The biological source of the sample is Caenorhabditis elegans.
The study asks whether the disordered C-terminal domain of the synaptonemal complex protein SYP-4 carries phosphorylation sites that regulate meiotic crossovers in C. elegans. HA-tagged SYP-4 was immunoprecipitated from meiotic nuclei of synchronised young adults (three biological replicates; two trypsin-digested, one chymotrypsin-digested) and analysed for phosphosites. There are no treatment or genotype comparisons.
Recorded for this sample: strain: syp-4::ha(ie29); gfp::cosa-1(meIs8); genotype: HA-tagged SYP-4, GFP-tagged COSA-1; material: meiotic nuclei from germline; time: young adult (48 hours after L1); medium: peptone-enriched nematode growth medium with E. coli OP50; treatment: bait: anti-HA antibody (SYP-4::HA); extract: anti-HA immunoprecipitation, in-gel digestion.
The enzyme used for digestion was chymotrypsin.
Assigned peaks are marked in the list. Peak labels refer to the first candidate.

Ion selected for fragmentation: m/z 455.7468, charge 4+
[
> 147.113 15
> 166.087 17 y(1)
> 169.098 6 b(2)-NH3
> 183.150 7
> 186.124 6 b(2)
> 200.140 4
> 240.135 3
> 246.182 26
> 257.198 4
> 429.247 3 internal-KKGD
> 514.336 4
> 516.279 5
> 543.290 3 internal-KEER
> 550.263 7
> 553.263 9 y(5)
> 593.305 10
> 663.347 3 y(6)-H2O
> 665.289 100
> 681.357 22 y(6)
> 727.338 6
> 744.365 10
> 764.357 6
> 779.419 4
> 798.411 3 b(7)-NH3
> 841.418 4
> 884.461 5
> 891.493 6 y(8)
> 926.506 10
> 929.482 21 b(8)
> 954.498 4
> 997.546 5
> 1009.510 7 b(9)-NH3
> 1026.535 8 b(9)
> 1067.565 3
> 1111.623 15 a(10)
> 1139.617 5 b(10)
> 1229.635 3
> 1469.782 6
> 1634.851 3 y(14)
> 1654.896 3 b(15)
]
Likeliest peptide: GKEERKSNPIKKGDSF
Match confidence: very likely, 90%
Also possible: nothing close
PTMs: none; Formula: C78H130N24O26; Error: -0.4 ppm; Backbone bonds with an ion: 6 of 15; Species: Caenorhabditis elegans; Order not fixed by the main ion series: G1-K2, E3-N8, K12-S15